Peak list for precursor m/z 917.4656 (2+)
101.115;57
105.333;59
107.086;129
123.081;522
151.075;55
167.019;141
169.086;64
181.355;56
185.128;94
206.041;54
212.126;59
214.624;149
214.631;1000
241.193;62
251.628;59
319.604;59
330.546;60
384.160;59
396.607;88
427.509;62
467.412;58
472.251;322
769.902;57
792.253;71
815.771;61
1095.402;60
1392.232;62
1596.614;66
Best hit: ALETYQETLAIEPNNK (0.60)
Assignments:
185.128  b2
472.251  y4

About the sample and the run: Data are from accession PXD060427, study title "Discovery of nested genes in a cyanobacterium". This one is from Synechocystis sp. PCC 6803. Conditions of this sample: strain: PCC 6803 wild type; material: cells; genotype: wild type carrying rhamnose-inducible FLAG-tagged protein plasmid; medium: CD medium, high-density cultivation; time: 24 h after rhamnose induction; extract: anti-FLAG co-immunoprecipitation eluate. Proteins were proteolysed with trypsin. Mass spectrometer used: Q Exactive HF. Processing: isotope clusters collapsed and converted to charge 1; other peaks left as measured.